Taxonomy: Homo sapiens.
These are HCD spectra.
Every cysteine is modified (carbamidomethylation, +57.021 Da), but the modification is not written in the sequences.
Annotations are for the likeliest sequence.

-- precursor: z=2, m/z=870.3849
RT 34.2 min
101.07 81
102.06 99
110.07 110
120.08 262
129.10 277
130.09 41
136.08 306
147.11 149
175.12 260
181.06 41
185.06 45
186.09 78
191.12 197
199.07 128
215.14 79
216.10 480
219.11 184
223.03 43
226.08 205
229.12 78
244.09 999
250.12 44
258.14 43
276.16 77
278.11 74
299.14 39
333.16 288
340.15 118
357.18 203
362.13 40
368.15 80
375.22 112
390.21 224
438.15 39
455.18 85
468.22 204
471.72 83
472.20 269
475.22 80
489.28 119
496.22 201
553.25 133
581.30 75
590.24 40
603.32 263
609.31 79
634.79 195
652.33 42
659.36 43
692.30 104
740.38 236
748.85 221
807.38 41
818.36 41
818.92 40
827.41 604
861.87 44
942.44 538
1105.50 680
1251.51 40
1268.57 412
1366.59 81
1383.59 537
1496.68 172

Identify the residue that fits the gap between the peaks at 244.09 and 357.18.
Delta = 113.09; match: leucine or isoleucine (L/I) (residue mass 113.08).

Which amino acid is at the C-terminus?
R = arginine.

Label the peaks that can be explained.
102.06 (imm E), 110.07 (imm H), 136.08 (imm Y), 175.12 (y1), 216.10 (a2), 226.08 (b2-H2O), 229.12 (int. LD), 244.09 (b2), 276.16 (y2), 340.15 (b3-NH3), 357.18 (b3), 390.21 (y3), 455.18 (b4-NH3), 471.72 (y8++), 472.20 (b4), 489.28 (y4), 553.25 (y9++), 603.32 (y5), 634.79 (y10++), 692.30 (y11++), 740.38 (y6), 748.85 (y12++), 827.41 (y7), 861.87 (parent-NH3++), 942.44 (y8), 1105.50 (y9), 1268.57 (y10), 1383.59 (y11), 1496.68 (y12)

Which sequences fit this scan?
NELDYYDSHNVNTR
Probability correct: 0.99